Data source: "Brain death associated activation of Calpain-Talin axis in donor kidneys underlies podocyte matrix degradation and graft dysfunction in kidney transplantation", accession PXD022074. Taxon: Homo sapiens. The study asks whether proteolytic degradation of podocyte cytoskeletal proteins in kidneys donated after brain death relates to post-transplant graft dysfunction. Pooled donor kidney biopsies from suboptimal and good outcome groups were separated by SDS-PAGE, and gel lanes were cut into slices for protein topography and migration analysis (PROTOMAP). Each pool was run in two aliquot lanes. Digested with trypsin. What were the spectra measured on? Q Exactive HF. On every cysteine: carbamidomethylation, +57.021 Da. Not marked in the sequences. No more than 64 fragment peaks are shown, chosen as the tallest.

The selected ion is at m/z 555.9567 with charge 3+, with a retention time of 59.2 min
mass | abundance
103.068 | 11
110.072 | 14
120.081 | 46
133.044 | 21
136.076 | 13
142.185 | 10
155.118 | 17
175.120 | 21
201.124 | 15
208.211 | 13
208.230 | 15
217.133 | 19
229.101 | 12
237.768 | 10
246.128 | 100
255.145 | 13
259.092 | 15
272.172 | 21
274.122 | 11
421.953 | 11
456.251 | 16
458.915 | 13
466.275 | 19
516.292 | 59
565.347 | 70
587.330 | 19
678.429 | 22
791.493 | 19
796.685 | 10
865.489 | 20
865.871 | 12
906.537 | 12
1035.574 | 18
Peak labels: 246.13: a2, 565.35: y4, 678.43: y5, 175.12: y1, 133.04: a1, 466.28: y3, 1035.57: y8, 259.09: internal-EE, 136.08: Y immonium, 906.54: y7, 274.12: b2
Candidate sequences:
#1 CLEEVEDLIVKYR | 0.99
Modifications: only the fixed ones | Calculated mass: 1664.8444 Da | Intensity explained: 45% | Cleavages seen: 7 of 12 | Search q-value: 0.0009 | Protein match: 4-aminobutyrate aminotransferase, mitochondrial (ABAT, P80404) | Protein positions: 269-281 | Neutral mass: 1664.848 Da